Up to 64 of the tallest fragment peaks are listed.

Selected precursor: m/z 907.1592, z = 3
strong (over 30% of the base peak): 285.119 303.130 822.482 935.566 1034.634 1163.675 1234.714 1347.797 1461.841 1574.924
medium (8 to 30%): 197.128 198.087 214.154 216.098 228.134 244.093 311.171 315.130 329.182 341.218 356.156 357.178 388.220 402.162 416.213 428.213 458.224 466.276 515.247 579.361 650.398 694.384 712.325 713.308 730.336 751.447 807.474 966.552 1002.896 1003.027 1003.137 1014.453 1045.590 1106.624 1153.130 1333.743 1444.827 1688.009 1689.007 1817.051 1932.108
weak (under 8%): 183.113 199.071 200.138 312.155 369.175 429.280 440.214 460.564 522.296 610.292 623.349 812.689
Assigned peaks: y(3) = 466.276 | y(4) = 579.361 | y(5) = 650.398 | y(6) = 751.447 | y(7) = 822.482 | y(8) = 935.566 | y(9) = 1034.634 | y(10) = 1163.675 | y(11) = 1234.714 | y(12) = 1347.797 | y(13) = 1461.841 | y(14) = 1574.924 | y(15) = 1688.009 | y(16) = 1817.051 | b(3) = 303.130 | b(4) = 416.213 | y(13)-17 = 1444.827 | b(3)-18 = 285.119 | b(11)-18 = 1014.453 | a(4) = 388.220 | internal SQ-18 = 198.087 | internal LN-28 = 200.138 | internal SQ = 216.098 | internal LN = 228.134 | internal NE = 244.093 | internal SQL-18 = 311.171 | internal ANE = 315.130 | internal SQL = 329.182 | internal LLN = 341.218 | internal NEL = 357.178 | internal SANE = 402.162 | internal ANEL = 428.213 | y(15) 13C = 1689.007
Call: SSQLSGASANELLNLAEVLATAIYRK
Confidence in the match: 0.98
Calculated mass: 2718.4552 Da
Precursor mass error: +0.2 ppm
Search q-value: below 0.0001
Protein match: Proton transporting ATPase, E1-E2 family (CT1683, Q8KBU9)
Residues: 516-541
Protein's organism: Chlorobaculum tepidum

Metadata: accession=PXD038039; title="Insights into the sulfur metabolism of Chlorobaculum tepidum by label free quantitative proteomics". Sample origin: Chlorobaculum tepidum TLS. Conditions of this sample: material: whole cell lysate; time: 40 hours post incubation. Cleavage enzyme: trypsin. The fragments were produced by HCD.